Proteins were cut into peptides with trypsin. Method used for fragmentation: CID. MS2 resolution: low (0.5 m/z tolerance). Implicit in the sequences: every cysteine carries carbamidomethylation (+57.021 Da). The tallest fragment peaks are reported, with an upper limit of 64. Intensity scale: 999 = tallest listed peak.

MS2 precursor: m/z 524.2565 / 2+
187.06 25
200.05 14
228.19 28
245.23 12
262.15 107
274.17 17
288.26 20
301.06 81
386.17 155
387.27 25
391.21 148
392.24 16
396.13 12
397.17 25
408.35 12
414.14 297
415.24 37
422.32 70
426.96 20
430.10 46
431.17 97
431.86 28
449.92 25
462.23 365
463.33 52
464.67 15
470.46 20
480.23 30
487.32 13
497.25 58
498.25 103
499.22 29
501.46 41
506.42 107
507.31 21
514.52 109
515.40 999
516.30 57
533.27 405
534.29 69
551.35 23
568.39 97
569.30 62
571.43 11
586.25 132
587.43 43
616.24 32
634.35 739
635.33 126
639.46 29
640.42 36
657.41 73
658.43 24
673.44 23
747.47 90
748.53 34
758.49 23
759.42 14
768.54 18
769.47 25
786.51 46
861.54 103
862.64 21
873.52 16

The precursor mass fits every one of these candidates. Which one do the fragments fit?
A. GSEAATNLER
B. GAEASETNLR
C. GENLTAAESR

C, sequence GENLTAAESR.

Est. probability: 99%
Fragment matches: b2 (187.06); y2 (262.15); b3 (301.06); a4 (386.17); y3 (391.21); y3 iso1 (392.24); b4-NH3 (397.17); b4 (414.14); b4 iso1 (415.24); y8++ (431.17); y4 (462.23); y4 iso1 (463.33); b5-H2O (497.25); b5-NH3 (498.25); b5-NH3 iso1 (499.22); parent-H2O++ (515.40); y5 (533.27); y5 iso1 (534.29); b6-H2O (568.39); b6 (586.25); b6 iso1 (587.43); y6-H2O (616.24); y6 (634.35); y6 iso1 (635.33); b7-H2O (639.46); b7-NH3 (640.42); b7 (657.41); b7 iso1 (658.43); y7 (747.47); y7 iso1 (748.53); b8-NH3 (769.47); b8 (786.51); y8 (861.54); y8 iso1 (862.64)